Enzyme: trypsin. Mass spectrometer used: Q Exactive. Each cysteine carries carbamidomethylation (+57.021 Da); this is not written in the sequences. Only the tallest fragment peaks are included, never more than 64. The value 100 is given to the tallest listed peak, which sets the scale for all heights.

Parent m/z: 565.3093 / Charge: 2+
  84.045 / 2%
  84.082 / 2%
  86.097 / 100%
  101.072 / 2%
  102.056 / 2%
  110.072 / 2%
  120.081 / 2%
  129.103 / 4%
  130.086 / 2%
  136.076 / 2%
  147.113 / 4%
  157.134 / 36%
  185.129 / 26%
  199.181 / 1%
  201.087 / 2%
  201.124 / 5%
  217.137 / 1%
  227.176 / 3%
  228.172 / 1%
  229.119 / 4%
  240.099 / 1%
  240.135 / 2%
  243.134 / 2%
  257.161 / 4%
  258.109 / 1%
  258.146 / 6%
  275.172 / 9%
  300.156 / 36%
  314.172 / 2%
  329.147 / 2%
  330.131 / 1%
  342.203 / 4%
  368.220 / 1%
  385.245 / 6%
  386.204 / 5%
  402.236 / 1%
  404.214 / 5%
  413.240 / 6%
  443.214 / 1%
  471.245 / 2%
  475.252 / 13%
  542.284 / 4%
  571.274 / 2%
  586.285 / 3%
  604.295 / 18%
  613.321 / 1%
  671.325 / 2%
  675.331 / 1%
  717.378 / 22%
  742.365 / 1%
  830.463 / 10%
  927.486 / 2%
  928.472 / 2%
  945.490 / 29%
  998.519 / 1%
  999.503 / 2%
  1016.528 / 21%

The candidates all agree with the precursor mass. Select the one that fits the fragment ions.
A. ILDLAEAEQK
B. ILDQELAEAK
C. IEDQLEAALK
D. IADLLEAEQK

The answer is D. b and y ion matches: 9 for A, 4 for B, 3 for C and 12 for D.

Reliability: very strong
Matched peaks:
immonium E-H2O	84.045
immonium K-NH3	84.082
immonium L/I	86.097
immonium Q	101.072
immonium E	102.056
y1-H2O+	129.103
y1-NH3+	130.086
y1+	147.113
a2+	157.134
b2+	185.129
internal LL-CO	199.181
internal EA	201.087
internal DL-CO	201.124
internal LL	227.176
internal DL	229.119
internal EQ-H2O	240.099
internal LE	243.134
y2-H2O+	257.161
internal EQ	258.109
y2-NH3+	258.146
y2+	275.172
b3+	300.156
internal LEA	314.172
internal AEQ	329.147
internal EAE	330.131
internal DLL	342.203
a4+	385.245
y3-H2O+	386.204
y3+	404.214
b4+	413.240
internal LEAE	443.214
internal DLLE	471.245
y4+	475.252
y5-H2O+	586.285
y5+	604.295
y6+	717.378
y7+	830.463
y8-H2O+	927.486
y8+	945.490
y9-H2O+	998.519
y9-NH3+	999.503
y9+	1016.528